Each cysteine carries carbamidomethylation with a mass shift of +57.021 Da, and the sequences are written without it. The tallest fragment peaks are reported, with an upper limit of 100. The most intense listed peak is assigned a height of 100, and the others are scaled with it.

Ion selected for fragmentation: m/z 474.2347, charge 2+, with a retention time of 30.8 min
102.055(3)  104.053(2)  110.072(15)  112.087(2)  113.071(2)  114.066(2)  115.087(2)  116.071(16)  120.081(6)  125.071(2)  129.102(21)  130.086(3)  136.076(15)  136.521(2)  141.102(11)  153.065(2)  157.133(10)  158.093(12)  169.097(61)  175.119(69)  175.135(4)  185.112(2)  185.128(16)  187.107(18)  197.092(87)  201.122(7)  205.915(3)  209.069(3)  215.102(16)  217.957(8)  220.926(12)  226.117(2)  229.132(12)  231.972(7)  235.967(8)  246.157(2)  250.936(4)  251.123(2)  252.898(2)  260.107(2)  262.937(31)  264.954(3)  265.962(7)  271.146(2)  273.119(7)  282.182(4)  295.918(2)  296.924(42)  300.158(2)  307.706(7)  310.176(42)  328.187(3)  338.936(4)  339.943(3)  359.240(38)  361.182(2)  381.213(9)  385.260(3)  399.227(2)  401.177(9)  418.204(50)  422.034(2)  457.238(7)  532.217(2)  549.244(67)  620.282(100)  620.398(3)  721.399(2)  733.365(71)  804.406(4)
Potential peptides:
1. [Acetyl]-TALAMGADR: very likely
Calculated monoisotopic mass: 946.4542 Da; Precursor error: +0.7 ppm; Bonds covered: 7 of 8; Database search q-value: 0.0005; Source protein: Electron transfer flavoprotein subunit beta (ETFB, P38117); Protein's organism: Homo sapiens; Stretches of unproven order: A7-D8
Ion assignments: 175.119 y1 +R, 361.182 y3 +AD, 418.204 y4 +G, 549.244 y5 +M, 620.282 y6 +A, 733.365 y7 +L, 804.406 y8 +A, 215.102 b2 +[Acetyl]-TA, 328.187 b3 +L, 399.227 b4 +A, 158.093 y1-NH3, 273.119 y2-NH3, 401.177 y4-NH3, 532.217 y5-NH3, 197.092 b2-H2O, 310.176 b3-H2O, 381.213 b4-H2O, 116.071 a1, 187.107 a2, 157.133 AL-CO internal, 185.128 AL internal, 260.107 AMG internal, 104.053 imm(M), 112.087 imm(R-NH3)

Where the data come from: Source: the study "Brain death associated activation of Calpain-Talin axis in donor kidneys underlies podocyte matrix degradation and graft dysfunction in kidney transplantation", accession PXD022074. Organism: Homo sapiens. The proteins had been digested by trypsin. Acquisition instrument: Q Exactive HF.